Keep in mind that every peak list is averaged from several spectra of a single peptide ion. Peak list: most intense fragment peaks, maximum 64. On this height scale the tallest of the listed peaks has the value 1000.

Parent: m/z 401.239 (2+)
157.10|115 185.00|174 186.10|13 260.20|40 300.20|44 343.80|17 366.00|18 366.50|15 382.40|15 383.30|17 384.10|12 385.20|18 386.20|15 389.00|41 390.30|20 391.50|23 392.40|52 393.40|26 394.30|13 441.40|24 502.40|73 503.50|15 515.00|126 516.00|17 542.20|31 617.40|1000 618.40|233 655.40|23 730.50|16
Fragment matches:
m/z 157.10: a2
m/z 185.00: b2
m/z 260.20: y2
m/z 300.20: b3
m/z 392.40: prec-H2O++
m/z 502.40: y4
m/z 503.50: y4 M+1
m/z 542.20: b5
m/z 617.40: y5
m/z 618.40: y5 M+1
m/z 655.40: b6
Top candidate: ALDLELK
Reliability: highly likely, 95%
Other possibilities: none in contention
PTMs: none | Molecular formula: C36H64N8O12 | Theoretical neutral mass: 800.4644 Da | Share of listed intensity explained: 80% | Order not shown by the fragments: A1-L2, L4-E5

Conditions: Source species: Rattus norvegicus. Acquired with CID fragmentation. The fragment scans are low resolution (about ±0.5 m/z).